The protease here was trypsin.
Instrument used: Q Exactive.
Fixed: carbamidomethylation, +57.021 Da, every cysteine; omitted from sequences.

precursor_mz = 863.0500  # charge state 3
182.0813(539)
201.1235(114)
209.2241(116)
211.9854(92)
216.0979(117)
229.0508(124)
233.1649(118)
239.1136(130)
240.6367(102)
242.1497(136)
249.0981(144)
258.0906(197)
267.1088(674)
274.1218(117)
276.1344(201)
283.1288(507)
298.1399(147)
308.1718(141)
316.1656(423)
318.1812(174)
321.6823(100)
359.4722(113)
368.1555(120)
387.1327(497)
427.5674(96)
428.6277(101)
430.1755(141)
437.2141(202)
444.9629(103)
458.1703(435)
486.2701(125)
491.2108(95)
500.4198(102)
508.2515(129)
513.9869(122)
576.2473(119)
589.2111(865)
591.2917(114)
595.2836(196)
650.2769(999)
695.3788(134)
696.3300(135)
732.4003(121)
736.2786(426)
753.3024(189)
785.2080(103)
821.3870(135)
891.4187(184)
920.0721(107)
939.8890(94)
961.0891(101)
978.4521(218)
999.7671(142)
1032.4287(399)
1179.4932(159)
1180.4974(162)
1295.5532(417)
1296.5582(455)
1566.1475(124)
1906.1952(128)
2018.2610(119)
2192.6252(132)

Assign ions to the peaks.
- 182.0813: y1
- 216.0979: internal SAG
- 239.1136: internal HE-CO
- 242.1497: internal AGI
- 249.0981: internal HE-H2O
- 258.0906: b2
- 267.1088: internal HE
- 276.1344: internal FQ
- 283.1288: y2
- 298.1399: internal PEA
- 308.1718: internal GIH
- 316.1656: internal PAF
- 318.1812: internal FLG
- 368.1555: internal HET
- 387.1327: b3
- 430.1755: a4
- 437.2141: internal GIHE
- 458.1703: b4
- 486.2701: internal PAFLG
- 576.2473: internal PEAMF
- 589.2111: b5
- 650.2769: y5
- 736.2786: b6
- 891.4187: y8
- 978.4521: y9
- 1032.4287: b9
- 1179.4932: b10
- 1180.4974: b10 13C
- 1295.5532: y12
- 1296.5582: y12 13C

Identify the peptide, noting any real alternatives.
CPEAMFQPAFLGMESAGIHETTY
Probability correct: 99%
Not ruled out: none close

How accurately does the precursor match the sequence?
The error is +2.0 ppm relative to the theoretical m/z of 863.0482.